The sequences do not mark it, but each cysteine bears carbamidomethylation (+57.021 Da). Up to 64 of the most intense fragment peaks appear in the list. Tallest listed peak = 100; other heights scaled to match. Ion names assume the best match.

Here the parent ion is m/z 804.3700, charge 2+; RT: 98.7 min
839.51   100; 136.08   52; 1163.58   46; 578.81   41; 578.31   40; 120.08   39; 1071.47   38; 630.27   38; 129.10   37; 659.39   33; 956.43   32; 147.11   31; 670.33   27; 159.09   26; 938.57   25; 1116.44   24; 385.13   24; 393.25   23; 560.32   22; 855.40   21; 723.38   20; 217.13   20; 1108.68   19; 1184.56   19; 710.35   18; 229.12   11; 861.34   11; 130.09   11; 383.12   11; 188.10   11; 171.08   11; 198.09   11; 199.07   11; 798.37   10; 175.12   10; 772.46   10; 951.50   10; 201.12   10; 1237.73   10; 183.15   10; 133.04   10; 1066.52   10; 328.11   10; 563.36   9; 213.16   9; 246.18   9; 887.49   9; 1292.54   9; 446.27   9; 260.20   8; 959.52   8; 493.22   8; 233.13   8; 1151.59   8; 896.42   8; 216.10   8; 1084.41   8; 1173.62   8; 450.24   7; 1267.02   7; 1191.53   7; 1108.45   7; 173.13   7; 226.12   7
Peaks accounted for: 147.11: y1; 246.18: y2; 393.25: y3; 563.36: y5; 723.38: y6; 951.50: y8; 1066.52: y9; 1163.58: y10; 216.10: b2; 129.10: y1-H2O; 130.09: y1-NH3; 198.09: b2-H2O; 199.07: b2-NH3; 1084.41: b10-H2O; 188.10: a2; 328.11: internal-PDD; 120.08: imm F; 133.04: imm C(cam)
What it could be: {"QSDNPDDLCGIFVK": 0.99}
Modified residues: only the fixed ones; Elemental formula: C68H106N18O25S; Intensity explained: 27%; Protein: MPDZ (MEDL_13354, A0A8S3QUQ3); Protein's organism: Mytilus edulis; Measured neutral mass: 1606.725 Da; Stretches of unproven order: Q1-S2, D3-N4, D7-L8, G10-I11

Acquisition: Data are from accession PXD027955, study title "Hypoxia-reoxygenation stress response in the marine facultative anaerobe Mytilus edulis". The origin of the sample is Mytilus edulis. Sample details: material: digestive gland mitochondria; extract: phosphoprotein enrichment; treatment: hypoxia-reoxygenation (10 min anoxia, 15 min reoxygenation). Cleaved with trypsin. The instrument in this experiment was Q Exactive.